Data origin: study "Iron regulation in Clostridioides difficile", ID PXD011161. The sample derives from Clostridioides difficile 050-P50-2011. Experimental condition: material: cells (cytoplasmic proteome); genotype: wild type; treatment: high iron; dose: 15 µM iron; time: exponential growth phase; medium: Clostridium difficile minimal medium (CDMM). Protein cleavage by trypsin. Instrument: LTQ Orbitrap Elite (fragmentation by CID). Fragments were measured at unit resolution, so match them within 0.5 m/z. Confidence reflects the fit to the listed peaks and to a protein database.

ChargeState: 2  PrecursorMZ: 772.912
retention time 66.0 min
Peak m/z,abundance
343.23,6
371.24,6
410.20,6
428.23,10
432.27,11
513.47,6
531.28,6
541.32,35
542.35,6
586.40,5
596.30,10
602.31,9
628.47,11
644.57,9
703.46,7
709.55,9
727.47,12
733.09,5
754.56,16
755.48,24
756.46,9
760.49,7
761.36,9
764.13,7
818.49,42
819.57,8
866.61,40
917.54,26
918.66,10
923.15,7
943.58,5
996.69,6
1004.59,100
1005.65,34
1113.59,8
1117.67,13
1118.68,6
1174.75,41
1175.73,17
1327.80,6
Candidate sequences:
- AADIGISVDTAVDVAK	99%
Elemental formula: C66H113N17O25; Calculated monoisotopic mass: 1543.8094 Da; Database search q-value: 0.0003
Peaks accounted for: 1004.59 -> y(10), 818.49 -> y(8), 1174.75 -> y(12), 541.32 -> b(6), 1005.65 -> y(10)+i, 917.54 -> y(9), 1175.73 -> y(12)+i, 1117.67 -> y(11), 727.47 -> b(8), 628.47 -> b(7), 432.27 -> y(4), 428.23 -> b(5), 918.66 -> y(9)+i, 709.55 -> b(8)-18, 644.57 -> y(13)(2+), 602.31 -> y(6), 819.57 -> y(8)+i, 1113.59 -> b(12), 764.13 -> precursor-18(2+), 703.46 -> y(7), 1327.80 -> b(14), 371.24 -> b(4), 343.23 -> a(4), 531.28 -> y(5), 1118.68 -> y(11)+i, 410.20 -> b(5)-18, 996.69 -> b(11)-18, 542.35 -> b(6)+i, 943.58 -> b(10)